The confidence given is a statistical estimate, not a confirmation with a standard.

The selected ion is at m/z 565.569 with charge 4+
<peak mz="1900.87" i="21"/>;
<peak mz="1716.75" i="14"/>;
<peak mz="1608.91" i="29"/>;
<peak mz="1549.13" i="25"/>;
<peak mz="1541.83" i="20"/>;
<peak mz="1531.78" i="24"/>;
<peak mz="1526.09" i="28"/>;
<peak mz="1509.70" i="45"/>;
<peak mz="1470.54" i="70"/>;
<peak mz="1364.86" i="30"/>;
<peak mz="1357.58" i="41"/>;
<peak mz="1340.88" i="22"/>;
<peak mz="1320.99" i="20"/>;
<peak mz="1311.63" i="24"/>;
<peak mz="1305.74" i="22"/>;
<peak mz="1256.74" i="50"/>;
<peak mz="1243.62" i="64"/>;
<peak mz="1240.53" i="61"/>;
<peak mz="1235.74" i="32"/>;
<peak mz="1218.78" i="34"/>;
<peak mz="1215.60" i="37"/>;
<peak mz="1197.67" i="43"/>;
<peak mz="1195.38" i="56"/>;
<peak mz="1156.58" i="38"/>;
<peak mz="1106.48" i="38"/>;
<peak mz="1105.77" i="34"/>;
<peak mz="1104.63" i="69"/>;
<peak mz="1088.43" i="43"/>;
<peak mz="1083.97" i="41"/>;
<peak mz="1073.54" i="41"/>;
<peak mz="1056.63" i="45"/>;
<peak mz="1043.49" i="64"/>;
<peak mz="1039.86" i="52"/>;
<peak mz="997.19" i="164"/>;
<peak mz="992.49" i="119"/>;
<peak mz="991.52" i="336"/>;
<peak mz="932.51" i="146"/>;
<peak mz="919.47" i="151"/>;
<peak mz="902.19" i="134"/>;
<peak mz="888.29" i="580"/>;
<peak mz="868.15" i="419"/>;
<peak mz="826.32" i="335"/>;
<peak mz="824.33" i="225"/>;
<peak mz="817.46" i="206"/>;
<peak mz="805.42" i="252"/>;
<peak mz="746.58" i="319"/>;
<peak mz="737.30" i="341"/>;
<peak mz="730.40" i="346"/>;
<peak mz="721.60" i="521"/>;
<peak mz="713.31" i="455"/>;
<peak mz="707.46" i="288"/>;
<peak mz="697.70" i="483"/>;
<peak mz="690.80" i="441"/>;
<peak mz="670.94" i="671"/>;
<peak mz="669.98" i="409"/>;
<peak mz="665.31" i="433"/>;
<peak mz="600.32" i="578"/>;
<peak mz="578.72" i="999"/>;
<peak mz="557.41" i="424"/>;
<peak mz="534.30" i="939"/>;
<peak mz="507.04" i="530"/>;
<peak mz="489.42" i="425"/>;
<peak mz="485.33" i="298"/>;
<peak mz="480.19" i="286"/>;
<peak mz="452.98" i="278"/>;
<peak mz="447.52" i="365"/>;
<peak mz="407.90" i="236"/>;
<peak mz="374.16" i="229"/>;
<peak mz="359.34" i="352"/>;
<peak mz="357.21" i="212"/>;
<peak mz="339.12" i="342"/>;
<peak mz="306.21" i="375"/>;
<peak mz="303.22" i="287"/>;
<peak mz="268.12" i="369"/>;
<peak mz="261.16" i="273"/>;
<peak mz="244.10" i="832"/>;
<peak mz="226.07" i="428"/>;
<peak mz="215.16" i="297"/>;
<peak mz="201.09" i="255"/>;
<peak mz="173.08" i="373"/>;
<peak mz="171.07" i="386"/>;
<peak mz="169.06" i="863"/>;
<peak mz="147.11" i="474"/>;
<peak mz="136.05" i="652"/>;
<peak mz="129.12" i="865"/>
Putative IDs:
1) PAVASVPKELYLSSSLKDLNK | 0.99
Formula: C102H171N25O32 | Calculated monoisotopic mass: 2258.2522 Da | Intensity explained: 40% | Cleavages seen: 15 of 20 | Taxon: Mus musculus | Neutral mass: 2258.247 Da | Stretches of unproven order: P1-A2, S5-V6, P7-K8, L10-Y11, L16-K17
Interpreted peaks: 147.11 [y1] | 261.16 [y2] | 374.16 [y3] | 489.42 [y4] | 730.40 [y6] | 817.46 [y7] | 452.98 [y8^2] | 991.52 [y9] | 1104.63 [y10] | 690.80 [y12^2] | 1509.70 [y13] | 868.15 [y15^2] | 697.70 [y19^3] | 169.06 [b2] | 268.12 [b3] | 339.12 [b4] | 578.72 [b11^2] | 129.12 [y1-H2O] | 357.21 [y3-NH3] | 721.60 [y20^3 or b14^2] | 136.05 [imm. Y] | 1105.77 [y10 13C]

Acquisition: The material is from Mus musculus. Recorded for this sample: strain: Swiss; material: brain synaptic membrane fraction; time: postnatal day 15; extract: co-immunoprecipitation, on-bead tryptic digest. Cleavage enzyme: trypsin. Instrument: Orbitrap Fusion; fragmentation: HCD. Fragment tolerance: 0.5 m/z.